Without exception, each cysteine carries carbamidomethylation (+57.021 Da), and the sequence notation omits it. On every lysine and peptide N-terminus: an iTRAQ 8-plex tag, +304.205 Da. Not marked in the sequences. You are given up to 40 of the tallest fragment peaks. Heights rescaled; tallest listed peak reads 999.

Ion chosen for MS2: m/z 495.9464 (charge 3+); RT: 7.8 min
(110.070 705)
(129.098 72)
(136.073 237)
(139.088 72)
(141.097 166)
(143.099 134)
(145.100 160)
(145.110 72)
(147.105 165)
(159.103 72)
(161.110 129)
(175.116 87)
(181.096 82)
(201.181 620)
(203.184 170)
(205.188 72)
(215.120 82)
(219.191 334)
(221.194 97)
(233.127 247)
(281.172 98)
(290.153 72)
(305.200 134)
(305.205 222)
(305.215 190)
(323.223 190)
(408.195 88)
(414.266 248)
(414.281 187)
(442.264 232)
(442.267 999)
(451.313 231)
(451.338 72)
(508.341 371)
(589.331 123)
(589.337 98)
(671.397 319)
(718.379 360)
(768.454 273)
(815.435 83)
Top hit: HFEPYGK
ID confidence: 99%
Alternatives: none
PTMs: only the fixed ones
Formula: C56[13C]14H104N16[15N]2O17
Error: -4.3 ppm
Matched intensity: 46%
Neutral mass: 1484.817 Da
Order taken from the database: none
Peak labels:
(110.070 705) = imm H
(129.098 72) = n/a
(136.073 237) = imm Y
(139.088 72) = n/a
(141.097 166) = n/a
(143.099 134) = n/a
(145.100 160) = n/a
(145.110 72) = n/a
(147.105 165) = n/a
(159.103 72) = n/a
(161.110 129) = n/a
(175.116 87) = n/a
(181.096 82) = n/a
(201.181 620) = n/a
(203.184 170) = n/a
(205.188 72) = n/a
(215.120 82) = n/a
(219.191 334) = n/a
(221.194 97) = n/a
(233.127 247) = n/a
(281.172 98) = n/a
(290.153 72) = n/a
(305.200 134) = n/a
(305.205 222) = n/a
(305.215 190) = n/a
(323.223 190) = n/a
(408.195 88) = n/a
(414.266 248) = n/a
(414.281 187) = a1
(442.264 232) = n/a
(442.267 999) = b1
(451.313 231) = y1
(451.338 72) = n/a
(508.341 371) = y2
(589.331 123) = n/a
(589.337 98) = b2
(671.397 319) = y3
(718.379 360) = b3
(768.454 273) = y4
(815.435 83) = b4

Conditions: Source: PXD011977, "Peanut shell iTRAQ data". Origin (species): Arachis hypogaea. Recorded for this sample: run type: fraction series; material: shell; extract: high-pH reversed-phase peptide fraction; itraq channels: mixed treatment conditions. Protease: trypsin. Mass spectrometer: TripleTOF 5600.